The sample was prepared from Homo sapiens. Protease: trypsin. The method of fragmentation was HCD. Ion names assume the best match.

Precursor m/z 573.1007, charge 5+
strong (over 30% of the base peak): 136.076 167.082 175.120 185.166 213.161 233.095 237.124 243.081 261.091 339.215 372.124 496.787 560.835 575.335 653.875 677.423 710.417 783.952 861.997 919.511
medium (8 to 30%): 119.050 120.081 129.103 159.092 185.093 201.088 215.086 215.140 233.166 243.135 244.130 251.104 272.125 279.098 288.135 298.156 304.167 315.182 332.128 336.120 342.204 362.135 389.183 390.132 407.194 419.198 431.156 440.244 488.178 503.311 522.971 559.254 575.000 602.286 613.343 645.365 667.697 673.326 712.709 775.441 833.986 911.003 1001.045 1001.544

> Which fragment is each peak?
{"175.120": "y1", "677.423": "y5", "339.215": "y5 2+", "440.244": "y7 2+", "496.787": "y8 2+", "560.835": "y9 2+", "653.875": "y10 2+", "710.417": "y11 2+", "783.952": "y12 2+", "522.971": "y12 3+", "861.997": "y14 2+", "575.000": "y14 3+", "919.511": "y15 2+", "613.343": "y15 3+", "1001.045": "y16 2+", "667.697": "y16 3+", "213.161": "b2", "342.204": "b3", "602.286": "b5", "673.326": "b6", "645.365": "y10-NH3 2+", "775.441": "y12-NH3 2+", "911.003": "y15-NH3 2+", "185.166": "a2", "201.088": "int(EA)", "215.140": "int(LE-CO)", "233.095": "int(EM-CO)", "243.081": "int(EM-H2O)", "243.135": "int(LE)", "251.104": "int(YD-CO)", "261.091": "int(EM)", "272.125": "int(DGV)", "279.098": "int(YD)", "304.167": "int(GVF)", "315.182": "int(WK)", "332.128": "int(MEA)", "336.120": "int(YDG)", "372.124": "int(EME-H2O)", "390.132": "int(EME)", "503.311": "int(FARK)", "575.335": "int(FIWK)", "120.081": "F immonium", "136.076": "Y immonium", "159.092": "W immonium", "1001.544": "y16 2+ isotope"}

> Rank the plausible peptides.
VLEMEASTYDGVFIWKISDFARKR
How sure: 99%
Not ruled out: nothing close